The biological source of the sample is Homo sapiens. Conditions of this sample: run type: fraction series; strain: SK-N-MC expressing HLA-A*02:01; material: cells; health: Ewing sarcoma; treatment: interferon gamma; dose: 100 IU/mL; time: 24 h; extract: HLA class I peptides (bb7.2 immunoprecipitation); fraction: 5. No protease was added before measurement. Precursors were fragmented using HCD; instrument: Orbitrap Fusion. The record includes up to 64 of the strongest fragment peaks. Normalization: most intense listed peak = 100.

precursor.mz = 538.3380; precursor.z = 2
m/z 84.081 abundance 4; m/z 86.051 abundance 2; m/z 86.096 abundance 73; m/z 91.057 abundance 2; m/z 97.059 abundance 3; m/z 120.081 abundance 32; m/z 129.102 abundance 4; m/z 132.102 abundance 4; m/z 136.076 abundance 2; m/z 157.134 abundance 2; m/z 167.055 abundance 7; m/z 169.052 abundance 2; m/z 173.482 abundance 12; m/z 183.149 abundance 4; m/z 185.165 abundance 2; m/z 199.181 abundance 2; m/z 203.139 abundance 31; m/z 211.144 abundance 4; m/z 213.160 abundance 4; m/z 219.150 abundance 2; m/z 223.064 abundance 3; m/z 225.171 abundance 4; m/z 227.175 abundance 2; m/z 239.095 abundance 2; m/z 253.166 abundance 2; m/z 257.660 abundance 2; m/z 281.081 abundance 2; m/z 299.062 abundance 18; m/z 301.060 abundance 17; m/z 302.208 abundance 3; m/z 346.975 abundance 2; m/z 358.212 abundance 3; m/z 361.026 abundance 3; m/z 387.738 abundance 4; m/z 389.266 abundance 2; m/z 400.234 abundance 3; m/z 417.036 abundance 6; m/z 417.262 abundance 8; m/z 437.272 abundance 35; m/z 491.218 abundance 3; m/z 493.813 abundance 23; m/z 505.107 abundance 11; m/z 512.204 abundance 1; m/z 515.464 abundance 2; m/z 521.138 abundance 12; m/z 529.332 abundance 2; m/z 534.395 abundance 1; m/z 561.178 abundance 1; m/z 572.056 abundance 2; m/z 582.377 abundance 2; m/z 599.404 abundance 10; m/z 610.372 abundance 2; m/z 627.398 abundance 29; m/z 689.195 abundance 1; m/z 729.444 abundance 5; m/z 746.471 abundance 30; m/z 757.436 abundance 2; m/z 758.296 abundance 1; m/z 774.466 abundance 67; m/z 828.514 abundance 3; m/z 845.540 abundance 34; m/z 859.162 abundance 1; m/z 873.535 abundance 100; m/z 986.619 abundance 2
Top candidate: RLFPLFVLA 99%
Mods: none | Elemental formula: C55H86N12O10 | Calculated mass: 1074.6590 Da | Share of listed intensity explained: 77% | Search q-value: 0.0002 | Source protein: Protein transport protein Sec24A (SEC24A, O95486) | Species: Homo sapiens | Observed mass: 1074.661 Da | Stretches of unproven order: R1-F3
Assigned peaks:
86.096  imm L/I
120.081  imm F
183.149  PL-CO internal
185.165  VL-CO internal
203.139  y2
211.144  PL internal
213.160  VL internal
253.166  b2-NH3
257.660  b4++
302.208  y3
358.212  LFP internal
387.738  b6++
389.266  a3
400.234  b3-NH3
417.262  b3
437.272  b7++
493.813  b8++
529.332  precursor-H2O++
599.404  a5
610.372  b5-NH3
627.398  b5
746.471  a6
757.436  b6-NH3
774.466  b6
845.540  a7
873.535  b7
986.619  b8